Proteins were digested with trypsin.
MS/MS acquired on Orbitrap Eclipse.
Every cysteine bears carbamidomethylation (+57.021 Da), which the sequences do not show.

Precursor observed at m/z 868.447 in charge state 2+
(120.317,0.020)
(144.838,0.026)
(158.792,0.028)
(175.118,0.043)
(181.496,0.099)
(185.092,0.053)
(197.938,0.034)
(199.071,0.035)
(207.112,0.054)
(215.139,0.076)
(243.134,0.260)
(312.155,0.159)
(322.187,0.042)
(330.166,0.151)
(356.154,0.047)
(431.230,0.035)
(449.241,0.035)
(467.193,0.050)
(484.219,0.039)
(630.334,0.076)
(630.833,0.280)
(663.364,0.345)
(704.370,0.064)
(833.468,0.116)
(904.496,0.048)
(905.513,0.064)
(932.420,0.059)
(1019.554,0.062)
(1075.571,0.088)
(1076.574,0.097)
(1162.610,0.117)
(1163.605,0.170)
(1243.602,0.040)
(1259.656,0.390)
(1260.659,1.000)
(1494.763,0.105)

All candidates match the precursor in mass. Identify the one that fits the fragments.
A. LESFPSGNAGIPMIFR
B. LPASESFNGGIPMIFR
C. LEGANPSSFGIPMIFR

A, peptide LESFPSGNAGIPMIFR.

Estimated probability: 99%
Fragment matches:
* 175.118 = y1
* 185.092 = internal-PS
* 215.139 = a2
* 243.134 = b2
* 312.155 = b3-H2O
* 322.187 = y2
* 330.166 = b3
* 356.154 = internal-PSGN
* 630.334 = y12++
* 663.364 = y5
* 833.468 = y7
* 1075.571 = y10
* 1076.574 = y10 isotope
* 1162.610 = y11
* 1259.656 = y12